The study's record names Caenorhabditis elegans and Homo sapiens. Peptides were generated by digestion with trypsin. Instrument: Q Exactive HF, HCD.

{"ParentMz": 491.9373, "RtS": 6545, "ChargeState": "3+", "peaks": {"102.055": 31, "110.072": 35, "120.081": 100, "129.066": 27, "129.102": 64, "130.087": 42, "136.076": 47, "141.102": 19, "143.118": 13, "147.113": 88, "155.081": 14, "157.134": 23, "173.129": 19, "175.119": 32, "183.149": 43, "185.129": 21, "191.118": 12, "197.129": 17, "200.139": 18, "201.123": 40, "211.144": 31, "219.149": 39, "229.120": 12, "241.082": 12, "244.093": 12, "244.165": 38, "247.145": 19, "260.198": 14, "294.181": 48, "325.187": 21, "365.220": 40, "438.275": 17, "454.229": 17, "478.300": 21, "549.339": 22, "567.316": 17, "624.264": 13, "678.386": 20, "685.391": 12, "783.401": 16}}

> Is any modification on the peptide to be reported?
No modification to report.

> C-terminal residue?
K, lysine.

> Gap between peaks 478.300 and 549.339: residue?
The peaks are 71.039 apart, matching alanine (A) with residue mass 71.037.

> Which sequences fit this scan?
LPINETQEAIAFK
Match probability: 0.99
Not ruled out: none in contention

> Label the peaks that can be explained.
imm. E at 102.06; imm. F at 120.08; y1-H2O at 129.10; y1-NH3 at 130.09; y1 at 147.11; internal-AI-CO at 157.13; a2 at 183.15; internal-AI at 185.13; b2 at 211.14; internal-NE at 244.09; y2 at 294.18; internal-PIN at 325.19; y3 at 365.22; b4 at 438.28; internal-PINE at 454.23; y4 at 478.30; y5 at 549.34; b5 at 567.32; y6 at 678.39